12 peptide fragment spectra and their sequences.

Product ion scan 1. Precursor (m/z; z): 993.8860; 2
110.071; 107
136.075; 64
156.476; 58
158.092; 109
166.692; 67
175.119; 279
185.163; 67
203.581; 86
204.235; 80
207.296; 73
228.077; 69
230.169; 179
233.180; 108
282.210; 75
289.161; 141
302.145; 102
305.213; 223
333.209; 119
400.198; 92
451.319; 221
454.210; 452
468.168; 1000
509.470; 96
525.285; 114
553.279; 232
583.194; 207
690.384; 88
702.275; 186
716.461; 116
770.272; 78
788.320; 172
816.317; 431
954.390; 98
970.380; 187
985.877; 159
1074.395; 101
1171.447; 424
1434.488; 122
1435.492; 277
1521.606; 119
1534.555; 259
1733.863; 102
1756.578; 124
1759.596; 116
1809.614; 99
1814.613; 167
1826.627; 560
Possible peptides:
#1 [+304.2071]-C[+45.9877]VC[+45.9877]NPGFTGEDC[+45.9877]GSR [fairly high, 90%]
Fragment assignments:
- y1, 175.119
- y4, 468.168
- y5, 583.194
- y10, 1074.395
- y11, 1171.447
- y13, 1434.488
- b1, 454.210
- b2, 553.279
- b3, 702.275
- b4, 816.317
- y1-NH3, 158.092
- y3-NH3, 302.145
- a2, 525.285
- a4, 788.320
- whole tag, 305.213

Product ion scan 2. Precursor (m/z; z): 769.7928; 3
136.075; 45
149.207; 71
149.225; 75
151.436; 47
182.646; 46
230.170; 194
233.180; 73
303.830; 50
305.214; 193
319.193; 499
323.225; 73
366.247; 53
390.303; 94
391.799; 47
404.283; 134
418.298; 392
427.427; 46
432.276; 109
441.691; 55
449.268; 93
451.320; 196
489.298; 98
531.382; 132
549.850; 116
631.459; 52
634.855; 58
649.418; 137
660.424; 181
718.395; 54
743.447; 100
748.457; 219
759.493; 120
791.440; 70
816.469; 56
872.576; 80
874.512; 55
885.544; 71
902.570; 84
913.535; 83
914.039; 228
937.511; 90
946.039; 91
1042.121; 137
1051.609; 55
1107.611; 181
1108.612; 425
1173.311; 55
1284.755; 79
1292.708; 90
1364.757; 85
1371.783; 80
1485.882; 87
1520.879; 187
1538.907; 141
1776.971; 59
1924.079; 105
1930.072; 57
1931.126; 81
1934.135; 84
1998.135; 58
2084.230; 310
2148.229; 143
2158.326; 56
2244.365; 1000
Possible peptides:
#1 [TMTpro]-LLEVLSGEM[Oxidation]LPRPTK[TMTpro] [high, 99%]
Theoretical neutral mass: 2306.3529 Da | Error: +1.6 ppm | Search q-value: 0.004
Fragment assignments:
- y1, 451.320
- y3, 649.418
- y5, 902.570
- y10++, 718.395
- y13, 1776.971
- b1, 418.298
- b2, 531.382
- b3, 660.424
- b4, 759.493
- b5, 872.576
- b9, 1292.708
- y5-NH3, 885.544
- y9-CH4SO, 1284.755
- y10-CH4SO, 1371.783
- a1, 390.303
- precursor-CH4SO+++, 748.457
- whole tag, 305.214

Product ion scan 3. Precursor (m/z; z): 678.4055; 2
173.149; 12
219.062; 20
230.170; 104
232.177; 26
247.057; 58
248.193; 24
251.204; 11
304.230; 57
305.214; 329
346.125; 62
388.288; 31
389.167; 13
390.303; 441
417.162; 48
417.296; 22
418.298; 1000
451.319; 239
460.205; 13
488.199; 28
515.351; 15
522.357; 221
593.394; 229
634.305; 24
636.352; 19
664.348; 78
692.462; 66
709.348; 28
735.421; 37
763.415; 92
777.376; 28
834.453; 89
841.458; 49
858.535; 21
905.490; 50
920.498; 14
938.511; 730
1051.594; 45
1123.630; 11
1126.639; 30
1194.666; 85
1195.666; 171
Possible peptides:
#1 [+304.2071]-LPC[+45.9877]VAAK[+304.2071] [fairly high, 90%]
Fragment assignments:
- y1, 451.319
- y2, 522.357
- y3, 593.394
- y4, 692.462
- y5, 841.458
- y6, 938.511
- b1, 418.298
- b2, 515.351
- b3, 664.348
- b4, 763.415
- b5, 834.453
- b6, 905.490
- a1, 390.303
- a3, 636.352
- a4, 735.421
- int. PC[+45.9877]-CO, 219.062
- int. PC[+45.9877], 247.057
- int. PC[+45.9877]V, 346.125
- int. PC[+45.9877]VA, 417.162
- int. PC[+45.9877]VAA, 488.199
- whole tag, 305.214

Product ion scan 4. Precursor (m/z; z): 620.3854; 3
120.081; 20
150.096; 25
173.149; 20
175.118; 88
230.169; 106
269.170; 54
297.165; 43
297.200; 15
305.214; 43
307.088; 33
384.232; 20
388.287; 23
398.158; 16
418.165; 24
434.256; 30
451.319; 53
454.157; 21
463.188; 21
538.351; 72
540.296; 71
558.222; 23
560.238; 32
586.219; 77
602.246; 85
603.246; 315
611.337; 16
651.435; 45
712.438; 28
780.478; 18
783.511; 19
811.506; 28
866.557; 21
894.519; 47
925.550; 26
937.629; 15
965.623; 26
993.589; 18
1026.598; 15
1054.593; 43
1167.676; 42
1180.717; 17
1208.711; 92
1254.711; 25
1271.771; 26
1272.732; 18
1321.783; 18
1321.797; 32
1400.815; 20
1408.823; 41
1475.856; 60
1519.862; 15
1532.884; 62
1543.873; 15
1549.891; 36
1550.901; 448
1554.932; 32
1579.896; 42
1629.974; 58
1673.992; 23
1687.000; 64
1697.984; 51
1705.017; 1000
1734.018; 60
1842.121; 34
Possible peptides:
#1 [TMTpro]-EK[TMTpro]VNELSK[TMTpro] [fairly high, 90%]
Theoretical neutral mass: 1858.1345 Da | Error: -0.1 ppm | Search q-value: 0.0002
Fragment assignments:
- y1, 451.319
- y2, 538.351
- y3, 651.435
- y4, 780.478
- y5, 894.519
- y6, 993.589
- b1, 434.256
- b2, 866.557
- b3, 965.623
- b5, 1208.711
- b6, 1321.797
- b7, 1408.823
- a3, 937.629
- a5, 1180.717
- whole tag, 305.214

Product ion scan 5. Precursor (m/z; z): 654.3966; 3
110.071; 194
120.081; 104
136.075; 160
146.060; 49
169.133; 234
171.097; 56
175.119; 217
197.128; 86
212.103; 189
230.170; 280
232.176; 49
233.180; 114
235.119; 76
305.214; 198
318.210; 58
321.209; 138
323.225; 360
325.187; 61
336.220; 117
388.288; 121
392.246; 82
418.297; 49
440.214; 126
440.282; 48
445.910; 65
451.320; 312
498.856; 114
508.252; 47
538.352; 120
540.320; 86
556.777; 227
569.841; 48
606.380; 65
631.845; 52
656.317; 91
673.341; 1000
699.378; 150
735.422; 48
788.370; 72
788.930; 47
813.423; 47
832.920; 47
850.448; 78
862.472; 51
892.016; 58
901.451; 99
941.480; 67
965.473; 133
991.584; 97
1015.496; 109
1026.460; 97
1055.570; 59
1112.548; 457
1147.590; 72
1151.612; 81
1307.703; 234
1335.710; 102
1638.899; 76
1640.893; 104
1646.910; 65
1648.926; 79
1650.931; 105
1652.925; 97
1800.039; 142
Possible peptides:
#1 [TMTpro]-STIEDDLK[TMTpro]K[TMTpro] [fairly high, 90%]
Theoretical neutral mass: 1960.1662 Da | Error: +0.9 ppm | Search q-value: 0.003
Fragment assignments:
- y1, 451.320
- y3++, 498.856
- b1, 392.246
- b3, 606.380
- b4, 735.422
- b5, 850.448
- b6, 965.473
- whole tag, 305.214

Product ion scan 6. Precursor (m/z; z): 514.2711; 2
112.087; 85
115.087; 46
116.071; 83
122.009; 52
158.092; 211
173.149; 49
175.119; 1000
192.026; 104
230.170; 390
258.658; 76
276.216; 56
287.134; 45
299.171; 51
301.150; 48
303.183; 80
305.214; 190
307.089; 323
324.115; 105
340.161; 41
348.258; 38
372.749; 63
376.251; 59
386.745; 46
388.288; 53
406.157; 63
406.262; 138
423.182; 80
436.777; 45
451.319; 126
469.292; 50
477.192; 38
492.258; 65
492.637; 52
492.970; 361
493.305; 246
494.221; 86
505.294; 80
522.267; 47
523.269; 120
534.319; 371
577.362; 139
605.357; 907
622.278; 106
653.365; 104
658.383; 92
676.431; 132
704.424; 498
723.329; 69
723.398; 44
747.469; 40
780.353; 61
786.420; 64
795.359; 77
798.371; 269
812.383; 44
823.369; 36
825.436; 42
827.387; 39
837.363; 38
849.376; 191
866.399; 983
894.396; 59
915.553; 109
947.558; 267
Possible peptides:
#1 [+304.2071]-AASAVC[+45.9877]R [fairly high, 90%]
Fragment assignments:
- y1, 175.119
- y2, 324.115
- y3, 423.182
- y4, 494.221
- b1, 376.251
- b3, 534.319
- b4, 605.357
- b5, 704.424
- y1-NH3, 158.092
- y2-NH3, 307.089
- y3-NH3, 406.157
- y4-NH3, 477.192
- a1, 348.258
- a4, 577.362
- a5, 676.431
- Imm-R-NH3, 112.087
- whole tag, 305.214

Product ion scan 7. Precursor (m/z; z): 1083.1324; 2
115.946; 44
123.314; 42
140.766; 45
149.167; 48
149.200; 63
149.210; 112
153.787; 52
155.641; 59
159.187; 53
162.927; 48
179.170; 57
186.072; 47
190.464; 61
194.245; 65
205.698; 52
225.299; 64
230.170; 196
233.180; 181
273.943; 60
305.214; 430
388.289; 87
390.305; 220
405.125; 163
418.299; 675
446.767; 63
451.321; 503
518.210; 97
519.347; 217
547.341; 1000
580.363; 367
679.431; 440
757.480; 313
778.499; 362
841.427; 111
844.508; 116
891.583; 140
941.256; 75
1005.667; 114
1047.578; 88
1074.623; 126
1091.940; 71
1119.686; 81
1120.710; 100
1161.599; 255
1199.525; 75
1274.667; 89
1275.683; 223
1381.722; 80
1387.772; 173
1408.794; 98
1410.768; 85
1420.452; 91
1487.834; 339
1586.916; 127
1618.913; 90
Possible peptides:
#1 [TMTpro]-LEPISSDDLLVVEK[TMTpro] [high, 99%]
Theoretical neutral mass: 2164.2488 Da | Error: +0.7 ppm | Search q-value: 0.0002
Fragment assignments:
- y1, 451.321
- y2, 580.363
- y3, 679.431
- y4, 778.499
- y5, 891.583
- y7, 1119.686
- y10, 1408.794
- y12, 1618.913
- b1, 418.299
- b2, 547.341
- b4, 757.480
- b5, 844.508
- b8, 1161.599
- b9, 1274.667
- b10, 1387.772
- a1, 390.305
- a2, 519.347
- precursor-NH3++, 1074.623
- int. SSDD, 405.125
- whole tag, 305.214

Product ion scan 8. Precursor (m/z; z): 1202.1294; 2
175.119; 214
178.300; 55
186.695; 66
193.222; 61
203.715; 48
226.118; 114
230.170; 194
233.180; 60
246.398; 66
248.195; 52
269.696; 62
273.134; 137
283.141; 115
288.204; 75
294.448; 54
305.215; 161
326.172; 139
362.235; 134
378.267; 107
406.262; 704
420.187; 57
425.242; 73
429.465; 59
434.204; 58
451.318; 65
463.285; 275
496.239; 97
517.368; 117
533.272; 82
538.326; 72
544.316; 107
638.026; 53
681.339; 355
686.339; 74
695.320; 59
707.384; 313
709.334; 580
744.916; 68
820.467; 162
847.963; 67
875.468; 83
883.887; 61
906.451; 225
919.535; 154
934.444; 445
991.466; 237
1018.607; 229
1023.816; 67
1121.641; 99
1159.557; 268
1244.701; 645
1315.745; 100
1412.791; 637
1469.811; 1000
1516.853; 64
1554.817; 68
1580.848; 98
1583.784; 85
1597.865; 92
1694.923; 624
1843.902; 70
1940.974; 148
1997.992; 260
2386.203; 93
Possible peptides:
#1 [+304.2071]-TGPC[+45.9877]PQGPAPEVVIYQQLR [fairly high, 90%]
Fragment assignments:
- y1, 175.119
- y2, 288.204
- y4, 544.316
- y5, 707.384
- y6, 820.467
- y7, 919.535
- y8, 1018.607
- y10, 1244.701
- y11, 1315.745
- y12, 1412.791
- y13, 1469.811
- y14, 1597.865
- y15, 1694.923
- y15++, 847.963
- y17, 1940.974
- y18, 1997.992
- b1, 406.262
- b2, 463.285
- b4, 709.334
- b6, 934.444
- b7, 991.466
- b9, 1159.557
- b13, 1583.784
- y14-NH3, 1580.848
- a1, 378.267
- a4, 681.339
- a6, 906.451
- int. PQ, 226.118
- int. PQG, 283.141
- int. PEV, 326.172
- int. YQQ, 420.187
- int. PEVV, 425.242
- int. IYQQ, 533.272
- int. PEVVI, 538.326
- whole tag, 305.215

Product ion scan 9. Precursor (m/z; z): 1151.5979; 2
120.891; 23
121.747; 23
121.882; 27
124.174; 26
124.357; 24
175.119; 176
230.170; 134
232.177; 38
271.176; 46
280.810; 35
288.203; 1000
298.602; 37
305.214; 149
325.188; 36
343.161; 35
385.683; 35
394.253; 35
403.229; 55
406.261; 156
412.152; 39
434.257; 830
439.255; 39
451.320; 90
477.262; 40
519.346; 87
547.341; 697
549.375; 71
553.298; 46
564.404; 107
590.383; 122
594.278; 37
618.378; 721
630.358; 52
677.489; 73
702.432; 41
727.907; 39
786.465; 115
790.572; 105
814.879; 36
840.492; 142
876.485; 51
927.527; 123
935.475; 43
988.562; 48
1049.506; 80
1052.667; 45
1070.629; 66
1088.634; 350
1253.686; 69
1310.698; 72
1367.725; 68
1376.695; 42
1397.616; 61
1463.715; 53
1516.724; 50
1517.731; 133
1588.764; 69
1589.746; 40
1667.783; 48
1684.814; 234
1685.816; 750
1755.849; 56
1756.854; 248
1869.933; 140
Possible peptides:
#1 [+304.2071]-ELAPAC[+45.9877]GGPTQSPINIDLR [fairly high, 90%]
Fragment assignments:
- y1, 175.119
- y2, 288.203
- y3, 403.229
- y5, 630.358
- y7, 840.492
- y8, 927.527
- y11, 1253.686
- y12, 1310.698
- y13, 1367.725
- y14, 1516.724
- y16, 1684.814
- y17, 1755.849
- b1, 434.257
- b2, 547.341
- b3, 618.378
- b5, 786.465
- b8, 1049.506
- y2-NH3, 271.176
- y16-NH3, 1667.783
- a1, 406.261
- a2, 519.346
- a3, 590.383
- int. PIN, 325.188
- int. NID, 343.161
- int. PINID, 553.298
- whole tag, 305.214

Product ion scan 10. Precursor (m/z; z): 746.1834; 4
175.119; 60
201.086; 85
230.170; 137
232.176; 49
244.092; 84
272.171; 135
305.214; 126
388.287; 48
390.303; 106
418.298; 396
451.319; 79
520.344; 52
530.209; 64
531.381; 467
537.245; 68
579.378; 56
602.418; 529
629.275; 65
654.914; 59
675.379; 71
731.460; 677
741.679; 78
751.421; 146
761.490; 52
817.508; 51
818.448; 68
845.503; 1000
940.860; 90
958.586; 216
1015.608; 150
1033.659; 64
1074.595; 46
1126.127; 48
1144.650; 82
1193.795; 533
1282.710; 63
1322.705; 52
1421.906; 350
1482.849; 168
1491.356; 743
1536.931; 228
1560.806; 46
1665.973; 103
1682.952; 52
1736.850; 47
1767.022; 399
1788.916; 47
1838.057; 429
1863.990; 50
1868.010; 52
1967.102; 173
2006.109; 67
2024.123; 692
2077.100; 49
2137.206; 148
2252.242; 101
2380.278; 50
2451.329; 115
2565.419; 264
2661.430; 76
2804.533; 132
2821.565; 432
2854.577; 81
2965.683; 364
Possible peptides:
#1 [TMTpro]-ILAENLGEATEDLDK[TMTpro]GK[TMTpro]PR [high, 99%]
Theoretical neutral mass: 2980.7015 Da | Error: +1.0 ppm | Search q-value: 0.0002
Fragment assignments:
- y1, 175.119
- y2, 272.171
- y4, 761.490
- y5, 1193.795
- y6++, 654.914
- y7, 1421.906
- y8, 1536.931
- y9, 1665.973
- y10, 1767.022
- y11, 1838.057
- y12, 1967.102
- y13, 2024.123
- y13+++, 675.379
- y14, 2137.206
- y15++, 1126.127
- y16, 2380.278
- y17, 2451.329
- y18++, 1282.710
- b1, 418.298
- b2, 531.381
- b3, 602.418
- b4, 731.460
- b5, 845.503
- b6, 958.586
- b7, 1015.608
- b8, 1144.650
- b12, 1560.806
- b14, 1788.916
- y13-H2O, 2006.109
- a1, 390.303
- a5, 817.508
- precursor-H2O++++, 741.679
- precursor++, 1491.356
- int. AE, 201.086
- int. EN, 244.092
- whole tag, 305.214

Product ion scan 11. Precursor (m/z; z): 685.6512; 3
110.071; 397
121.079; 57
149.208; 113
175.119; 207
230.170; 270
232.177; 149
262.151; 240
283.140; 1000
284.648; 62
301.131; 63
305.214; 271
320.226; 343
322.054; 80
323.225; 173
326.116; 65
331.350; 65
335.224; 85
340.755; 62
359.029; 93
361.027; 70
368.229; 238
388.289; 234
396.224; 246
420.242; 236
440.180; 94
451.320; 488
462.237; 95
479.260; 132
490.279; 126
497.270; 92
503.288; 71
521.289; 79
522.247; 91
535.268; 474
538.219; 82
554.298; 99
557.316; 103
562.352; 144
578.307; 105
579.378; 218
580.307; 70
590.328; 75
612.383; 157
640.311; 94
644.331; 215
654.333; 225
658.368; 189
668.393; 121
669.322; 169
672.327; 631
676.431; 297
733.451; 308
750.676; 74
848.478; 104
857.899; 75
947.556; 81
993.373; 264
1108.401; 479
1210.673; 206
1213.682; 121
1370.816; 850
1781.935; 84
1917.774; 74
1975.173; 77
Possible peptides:
#1 [+304.2071]-DDHC[+45.9877]GDDVDGPQK[+304.2071] [fairly high, 90%]
Fragment assignments:
- y1, 451.320
- y2, 579.378
- y3, 676.431
- y4, 733.451
- y5, 848.478
- y6, 947.556
- b1, 420.242
- b2, 535.268
- b3, 672.327
- b6, 993.373
- b7, 1108.401
- y2-NH3, 562.352
- a3, 644.331
- int. GPQ, 283.140
- int. C[+45.9877]GD, 322.054
- Imm-H, 110.071
- whole tag, 305.214

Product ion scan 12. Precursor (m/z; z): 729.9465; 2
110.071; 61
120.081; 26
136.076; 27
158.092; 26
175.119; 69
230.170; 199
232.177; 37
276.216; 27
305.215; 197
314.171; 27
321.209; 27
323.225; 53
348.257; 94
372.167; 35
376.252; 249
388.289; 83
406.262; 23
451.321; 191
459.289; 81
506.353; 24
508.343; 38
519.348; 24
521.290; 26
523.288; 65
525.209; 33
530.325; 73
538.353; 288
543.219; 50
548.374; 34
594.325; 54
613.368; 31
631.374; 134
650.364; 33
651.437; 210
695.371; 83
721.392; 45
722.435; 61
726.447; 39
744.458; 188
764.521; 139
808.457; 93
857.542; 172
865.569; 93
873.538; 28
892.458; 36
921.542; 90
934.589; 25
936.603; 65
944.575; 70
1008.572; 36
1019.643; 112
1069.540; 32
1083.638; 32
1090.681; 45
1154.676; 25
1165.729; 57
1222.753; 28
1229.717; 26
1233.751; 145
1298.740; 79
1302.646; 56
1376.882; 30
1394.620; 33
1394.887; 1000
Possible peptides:
#1 [TMTpro]-AM[Oxidation]ATLLSK[TMTpro] [high, 99%]
Theoretical neutral mass: 1457.8773 Da | Error: +0.8 ppm | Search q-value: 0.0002
Fragment assignments:
- y1, 451.321
- y2, 538.353
- y3, 651.437
- y4, 764.521
- y5, 865.569
- y6, 936.603
- y7, 1083.638
- b1, 376.252
- b2, 523.288
- b3, 594.325
- b4, 695.371
- b5, 808.457
- b6, 921.542
- b7, 1008.572
- y7-CH4SO, 1019.643
- b2-CH4SO, 459.289
- b3-CH4SO, 530.325
- b4-CH4SO, 631.374
- b5-CH4SO, 744.458
- b6-CH4SO, 857.542
- b7-CH4SO, 944.575
- a1, 348.257
- whole tag, 305.215

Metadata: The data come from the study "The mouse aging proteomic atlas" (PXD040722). The biological source of the sample is Mus musculus. Peptides were generated by digestion with trypsin. Recorded on Orbitrap Fusion Lumos.